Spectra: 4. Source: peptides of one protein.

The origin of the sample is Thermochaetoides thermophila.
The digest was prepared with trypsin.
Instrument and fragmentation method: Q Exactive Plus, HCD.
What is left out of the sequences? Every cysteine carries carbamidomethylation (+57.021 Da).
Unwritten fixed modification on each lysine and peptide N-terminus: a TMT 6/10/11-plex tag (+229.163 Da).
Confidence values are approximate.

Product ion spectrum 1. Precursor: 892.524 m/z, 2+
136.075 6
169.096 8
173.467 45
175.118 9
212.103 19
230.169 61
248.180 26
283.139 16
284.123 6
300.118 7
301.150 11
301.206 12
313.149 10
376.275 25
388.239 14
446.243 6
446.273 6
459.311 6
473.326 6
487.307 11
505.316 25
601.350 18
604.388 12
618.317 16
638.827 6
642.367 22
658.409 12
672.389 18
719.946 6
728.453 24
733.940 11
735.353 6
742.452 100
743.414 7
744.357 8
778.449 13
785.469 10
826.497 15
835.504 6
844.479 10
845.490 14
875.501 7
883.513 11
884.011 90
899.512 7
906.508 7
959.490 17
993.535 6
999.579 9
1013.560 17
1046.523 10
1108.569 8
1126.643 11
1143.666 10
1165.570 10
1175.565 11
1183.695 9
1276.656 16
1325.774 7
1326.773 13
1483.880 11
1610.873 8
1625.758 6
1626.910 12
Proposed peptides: {"ASVNALNNLKPAN": 0.99}
Peak annotations:
y3 301.15
y4 658.41
y7 999.58
y9 1183.70
b1 301.21
b2 388.24
b3 487.31
b4 601.35
b5 672.39
b6 785.47
b7 899.51
b8 1013.56
b9 1126.64
b10 1483.88
b10 2+ 742.45
b12 2+ 826.50
y3-H2O 283.14
y3-NH3 284.12
b10-NH3 2+ 733.94
a3 459.31
precursor-H2O 2+ 883.51
precursor-NH3 2+ 884.01
PA internal 169.10
whole tag 230.17

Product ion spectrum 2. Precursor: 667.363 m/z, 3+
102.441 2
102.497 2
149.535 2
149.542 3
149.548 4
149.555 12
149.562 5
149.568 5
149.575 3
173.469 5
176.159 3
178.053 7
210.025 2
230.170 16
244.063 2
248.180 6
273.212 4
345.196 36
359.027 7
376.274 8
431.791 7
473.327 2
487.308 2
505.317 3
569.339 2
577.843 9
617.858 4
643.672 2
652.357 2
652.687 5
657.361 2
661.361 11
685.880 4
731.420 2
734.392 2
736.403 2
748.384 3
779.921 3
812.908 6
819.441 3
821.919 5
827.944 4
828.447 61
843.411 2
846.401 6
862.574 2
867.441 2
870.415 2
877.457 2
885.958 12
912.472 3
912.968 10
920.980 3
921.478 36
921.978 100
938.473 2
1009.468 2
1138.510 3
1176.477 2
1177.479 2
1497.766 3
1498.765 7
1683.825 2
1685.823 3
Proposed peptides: {"DPSTSEYEKEK": 0.99}
Peak annotations:
y1 376.27
y2 505.32
y3 862.57
y3 2+ 431.79
y5 2+ 577.84
y7 2+ 685.88
y8 2+ 736.40
y9 2+ 779.92
y10 2+ 828.45
b1 345.20
b6 846.40
b7 1009.47
b8 1138.51
b9 2+ 748.38
b10 2+ 812.91
y2-H2O 487.31
y10-H2O 2+ 819.44
precursor-H2O 3+ 661.36
whole tag 230.17

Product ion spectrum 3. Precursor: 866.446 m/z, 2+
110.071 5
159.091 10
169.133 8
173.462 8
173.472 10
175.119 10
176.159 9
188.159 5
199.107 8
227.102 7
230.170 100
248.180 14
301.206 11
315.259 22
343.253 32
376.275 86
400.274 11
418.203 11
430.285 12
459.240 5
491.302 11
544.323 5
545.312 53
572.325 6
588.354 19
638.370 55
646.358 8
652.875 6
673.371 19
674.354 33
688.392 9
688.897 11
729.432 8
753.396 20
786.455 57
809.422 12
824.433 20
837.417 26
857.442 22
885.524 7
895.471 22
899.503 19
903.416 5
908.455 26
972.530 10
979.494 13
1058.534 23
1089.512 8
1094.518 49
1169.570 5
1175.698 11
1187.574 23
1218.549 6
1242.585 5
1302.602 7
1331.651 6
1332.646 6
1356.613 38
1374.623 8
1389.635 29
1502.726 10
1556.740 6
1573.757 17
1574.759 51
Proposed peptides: {"ISDEYAADFN(deam)K": 0.99}
Peak annotations:
y1 376.28
y2 491.30
y3 638.37
y4 753.40
y5 824.43
y6 895.47
y7 1058.53
y8 1187.57
y9 1302.60
y10 1389.64
b1 343.25
b2 430.29
b3 545.31
b4 674.35
b5 837.42
b6 908.46
b7 979.49
b8 1094.52
b10 1356.61
y8-H2O 1169.57
a1 315.26
a4 646.36
a5 809.42
precursor-H2O 2+ 857.44
whole tag 230.17

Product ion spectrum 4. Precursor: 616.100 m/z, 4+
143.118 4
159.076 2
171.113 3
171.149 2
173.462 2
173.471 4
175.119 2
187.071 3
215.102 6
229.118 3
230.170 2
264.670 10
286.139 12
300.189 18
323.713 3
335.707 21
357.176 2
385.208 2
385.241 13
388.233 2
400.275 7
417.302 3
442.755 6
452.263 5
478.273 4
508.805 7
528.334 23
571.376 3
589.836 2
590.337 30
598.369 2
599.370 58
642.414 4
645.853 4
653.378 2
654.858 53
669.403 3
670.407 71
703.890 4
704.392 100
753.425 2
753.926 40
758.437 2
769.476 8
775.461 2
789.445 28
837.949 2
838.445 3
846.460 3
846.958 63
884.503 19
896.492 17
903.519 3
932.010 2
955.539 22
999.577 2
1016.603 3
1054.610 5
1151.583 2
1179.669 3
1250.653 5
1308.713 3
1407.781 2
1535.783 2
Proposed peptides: {"GIQAAVDAVVEYLQQ(deam)NKR": 0.90, "GIQAAVDAVVEYLQQN(deam)KR": 0.10}
Localization is not certain.
Peak annotations (first sequence):
y1 175.12
y3 2+ 323.71
y4 775.46
y4 2+ 388.23
y5 903.52
y5 2+ 452.26
y6 1016.60
y6 2+ 508.81
y7 1179.67
y7 2+ 590.34
y8 1308.71
y8 2+ 654.86
y9 1407.78
y9 2+ 704.39
y10 2+ 753.93
y11 2+ 789.45
y12 2+ 846.96
y13 2+ 896.49
y14 2+ 932.01
b2 400.28
b3 528.33
b4 599.37
b5 670.41
b6 769.48
b7 884.50
b8 955.54
b9 1054.61
y4-NH3 758.44
y6-NH3 999.58
y8-H2O 2+ 645.85
y12-H2O 2+ 837.95
y12-NH3 2+ 838.45
b5-NH3 653.38
a4 571.38
a5 642.41
AV-CO internal 143.12
DA-CO internal 159.08
AV internal 171.11
DA internal 187.07
VD internal 215.10
VE internal 229.12
AVD internal 286.14
AAVD internal 357.18
VDAV internal 385.21
whole tag 230.17

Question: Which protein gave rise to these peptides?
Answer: Mitochondrial heat shock protein 60-like protein (CTHT_0006080, G0RYB3, Chaetomium thermophilum).

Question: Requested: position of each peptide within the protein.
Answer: GIQAAVDAVVEYLQQNKR (145-162), DPSTSEYEKEK (381-391), ASVNALNNLKPAN (449-461), ISDEYAADFNK (497-507).

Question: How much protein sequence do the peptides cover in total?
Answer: They account for 53 of the protein's 575 residues (9%).